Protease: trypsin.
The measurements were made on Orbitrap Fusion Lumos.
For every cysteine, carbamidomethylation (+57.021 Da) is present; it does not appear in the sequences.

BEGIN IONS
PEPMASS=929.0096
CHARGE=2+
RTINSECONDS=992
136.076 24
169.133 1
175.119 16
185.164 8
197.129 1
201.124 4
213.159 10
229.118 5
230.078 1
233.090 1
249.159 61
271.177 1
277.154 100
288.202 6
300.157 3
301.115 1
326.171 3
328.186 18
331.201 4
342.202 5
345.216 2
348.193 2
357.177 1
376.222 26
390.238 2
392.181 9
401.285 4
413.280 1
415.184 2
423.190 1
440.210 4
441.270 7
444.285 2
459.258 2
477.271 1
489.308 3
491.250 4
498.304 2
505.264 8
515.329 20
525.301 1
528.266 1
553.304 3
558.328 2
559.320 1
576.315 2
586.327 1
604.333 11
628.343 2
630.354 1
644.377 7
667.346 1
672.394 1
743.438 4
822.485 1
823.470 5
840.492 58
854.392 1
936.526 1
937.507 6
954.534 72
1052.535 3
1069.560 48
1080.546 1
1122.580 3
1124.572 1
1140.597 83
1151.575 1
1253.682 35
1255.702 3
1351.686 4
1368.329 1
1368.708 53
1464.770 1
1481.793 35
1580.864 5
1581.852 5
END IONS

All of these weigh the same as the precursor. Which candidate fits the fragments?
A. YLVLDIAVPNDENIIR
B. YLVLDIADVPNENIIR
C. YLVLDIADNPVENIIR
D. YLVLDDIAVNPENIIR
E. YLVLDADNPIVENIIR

C

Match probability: 0.99
Identified fragments: imm Y at 136.08, int. PV-CO at 169.13, y1 at 175.12, int. LV-CO at 185.16, int. PV at 197.13, int. LD-CO at 201.12, int. LV at 213.16, int. LD at 229.12, int. DN at 230.08, a2 at 249.16, y2-NH3 at 271.18, b2 at 277.15, y2 at 288.20, int. DIA at 300.16, int. ADN at 301.12, int. PVE at 326.17, int. VLD at 328.19, int. LDI at 342.20, int. ENI at 357.18, b3 at 376.22, y3 at 401.29, int. DIAD at 415.18, int. NPVE at 440.21, int. LVLD at 441.27, b4 at 489.31, y4-NH3 at 498.30, y4 at 515.33, b5-H2O at 586.33, b5 at 604.33, y5 at 644.38, y6 at 743.44, y7-H2O at 822.49, y7-NH3 at 823.47, y7 at 840.49, y8-H2O at 936.53, y8-NH3 at 937.51, y8 at 954.53, y9-NH3 at 1052.54, y9 at 1069.56, y10-H2O at 1122.58, y10 at 1140.60, y11 at 1253.68, y12-NH3 at 1351.69, y12 at 1368.71, y13-NH3 at 1464.77, y13 at 1481.79, y14 at 1580.86